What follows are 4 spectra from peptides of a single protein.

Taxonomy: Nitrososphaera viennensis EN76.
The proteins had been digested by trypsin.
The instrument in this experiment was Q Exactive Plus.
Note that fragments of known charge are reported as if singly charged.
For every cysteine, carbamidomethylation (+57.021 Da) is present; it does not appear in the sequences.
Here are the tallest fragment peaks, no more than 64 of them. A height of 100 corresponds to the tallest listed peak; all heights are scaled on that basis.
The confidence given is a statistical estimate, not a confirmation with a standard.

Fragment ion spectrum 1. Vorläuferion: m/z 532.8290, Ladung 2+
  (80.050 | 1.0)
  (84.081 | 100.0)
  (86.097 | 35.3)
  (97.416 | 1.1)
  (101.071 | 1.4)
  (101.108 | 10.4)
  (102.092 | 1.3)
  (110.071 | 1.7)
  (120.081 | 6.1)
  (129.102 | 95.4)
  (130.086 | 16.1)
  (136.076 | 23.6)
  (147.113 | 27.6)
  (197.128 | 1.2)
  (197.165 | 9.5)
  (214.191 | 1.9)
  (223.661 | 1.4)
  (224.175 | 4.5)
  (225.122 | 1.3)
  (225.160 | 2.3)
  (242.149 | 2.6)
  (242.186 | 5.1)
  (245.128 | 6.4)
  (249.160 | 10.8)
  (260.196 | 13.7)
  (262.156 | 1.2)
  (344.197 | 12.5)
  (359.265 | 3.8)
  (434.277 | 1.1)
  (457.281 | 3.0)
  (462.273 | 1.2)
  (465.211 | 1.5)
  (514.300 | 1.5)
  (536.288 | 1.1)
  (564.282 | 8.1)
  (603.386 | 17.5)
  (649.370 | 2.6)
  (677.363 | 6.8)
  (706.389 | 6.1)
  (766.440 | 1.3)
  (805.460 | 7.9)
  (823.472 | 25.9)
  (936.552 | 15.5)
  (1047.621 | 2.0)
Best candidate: KLGYPFVLK
Confidence in the match: 99%
Identified fragments: 84.081 = K-17 immonium, 86.097 = L/I immonium, 101.108 = a1, 120.081 = F immonium, 129.102 = y1-18, 130.086 = y1-17, 136.076 = Y immonium, 147.113 = y1, 214.191 = a2, 224.175 = b2-18, 225.160 = b2-17, 242.186 = b2, 245.128 = PF internal, 260.196 = y2, 344.197 = PFV internal, 359.265 = y3, 434.277 = a4, 457.281 = PFVL internal, 462.273 = b4, 465.211 = GYPF internal, 603.386 = y5, 706.389 = b6, 805.460 = b7, 823.472 = y7, 936.552 = y8

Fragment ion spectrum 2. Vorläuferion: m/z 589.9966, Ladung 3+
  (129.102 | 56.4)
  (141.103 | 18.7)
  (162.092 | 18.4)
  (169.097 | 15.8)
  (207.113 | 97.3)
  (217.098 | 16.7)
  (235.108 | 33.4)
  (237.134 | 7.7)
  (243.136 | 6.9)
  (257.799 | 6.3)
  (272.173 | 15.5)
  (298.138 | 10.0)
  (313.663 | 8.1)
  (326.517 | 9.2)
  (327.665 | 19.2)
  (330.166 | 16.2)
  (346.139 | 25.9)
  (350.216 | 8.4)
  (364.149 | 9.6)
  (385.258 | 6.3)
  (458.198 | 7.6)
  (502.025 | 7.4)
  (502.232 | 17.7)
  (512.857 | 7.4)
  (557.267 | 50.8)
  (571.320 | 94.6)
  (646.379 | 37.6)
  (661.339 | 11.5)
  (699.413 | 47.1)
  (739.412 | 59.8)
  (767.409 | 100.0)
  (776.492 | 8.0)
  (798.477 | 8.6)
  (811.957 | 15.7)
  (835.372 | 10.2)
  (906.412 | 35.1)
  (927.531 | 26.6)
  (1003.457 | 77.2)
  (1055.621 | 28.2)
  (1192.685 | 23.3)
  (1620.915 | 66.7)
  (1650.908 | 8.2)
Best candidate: FSELVHKEVKGELPR
Confidence in the match: 99%
Identified fragments: 207.113 = a2, 217.098 = b2-18, 235.108 = b2, 237.134 = VH internal, 243.136 = EL internal, 272.173 = y2, 330.166 = SEL internal, 346.139 = b3-18, 350.216 = y6^2, 364.149 = b3, 385.258 = y3, 571.320 = y5, 646.379 = y11^2, 699.413 = y6, 798.477 = y7, 927.531 = y8, 1055.621 = y9, 1192.685 = y10, 1620.915 = y14

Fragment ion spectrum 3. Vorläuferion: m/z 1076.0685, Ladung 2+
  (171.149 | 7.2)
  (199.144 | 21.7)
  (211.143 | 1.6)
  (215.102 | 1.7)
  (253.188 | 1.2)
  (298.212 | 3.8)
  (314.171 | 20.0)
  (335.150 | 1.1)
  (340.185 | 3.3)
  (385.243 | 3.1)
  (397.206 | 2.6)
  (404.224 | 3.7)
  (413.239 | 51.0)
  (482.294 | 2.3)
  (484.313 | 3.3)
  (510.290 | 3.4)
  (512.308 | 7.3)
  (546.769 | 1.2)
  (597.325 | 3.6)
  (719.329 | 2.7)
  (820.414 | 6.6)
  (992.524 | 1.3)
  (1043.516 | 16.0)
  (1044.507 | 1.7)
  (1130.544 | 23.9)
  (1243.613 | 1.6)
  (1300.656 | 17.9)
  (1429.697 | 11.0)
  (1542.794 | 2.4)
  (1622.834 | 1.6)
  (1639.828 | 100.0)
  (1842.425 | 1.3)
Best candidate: VVVDVPIEGISPQVAEDTAGR
Confidence in the match: 99%
Identified fragments: 171.149 = a2, 199.144 = b2, 211.143 = PI internal, 215.102 = VD internal, 298.212 = b3, 314.171 = VVD internal, 340.185 = PIE internal, 385.243 = a4, 397.206 = PIEG internal, 404.224 = y4, 413.239 = b4, 484.313 = a5, 510.290 = PIEGI internal, 512.308 = b5, 597.325 = PIEGIS internal, 719.329 = y7, 820.414 = y16^2, 1043.516 = y10, 1130.544 = y11, 1243.613 = y12, 1300.656 = y13, 1429.697 = y14, 1542.794 = y15, 1622.834 = y16-17, 1639.828 = y16

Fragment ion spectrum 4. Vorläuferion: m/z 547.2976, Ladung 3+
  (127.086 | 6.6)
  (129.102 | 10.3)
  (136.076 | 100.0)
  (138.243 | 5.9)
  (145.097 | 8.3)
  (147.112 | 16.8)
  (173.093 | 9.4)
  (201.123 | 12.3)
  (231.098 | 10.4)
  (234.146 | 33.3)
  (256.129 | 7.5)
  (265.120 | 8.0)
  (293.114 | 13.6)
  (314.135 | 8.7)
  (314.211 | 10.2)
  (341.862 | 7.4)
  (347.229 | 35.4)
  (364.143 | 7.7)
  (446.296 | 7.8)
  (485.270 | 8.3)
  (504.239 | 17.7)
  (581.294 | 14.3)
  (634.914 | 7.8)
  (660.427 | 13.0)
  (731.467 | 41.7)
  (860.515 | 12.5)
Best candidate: ATTETIYEALTVISK
Confidence in the match: 99%
Identified fragments: 129.102 = y1-18, 136.076 = Y immonium, 145.097 = a2, 147.112 = y1, 173.093 = b2, 201.123 = TV internal, 231.098 = TE internal, 234.146 = y2, 256.129 = b3-18, 265.120 = YE-28 internal, 293.114 = YE internal, 347.229 = y3, 446.296 = y4, 504.239 = b5, 660.427 = y6, 731.467 = y7, 860.515 = y8

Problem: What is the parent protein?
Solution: Succinyl-CoA ligase (ADP-forming) beta subunit (sucC, A0A060HDX2).

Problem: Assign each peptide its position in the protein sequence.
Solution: KLGYPFVLK (42-50), FSELVHKEVKGELPR (77-91), VVVDVPIEGISPQVAEDTAGR (137-157), ATTETIYEALTVISK (281-295).

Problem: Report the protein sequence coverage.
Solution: The sequence coverage is 60 of 375 residues, equal to 16%.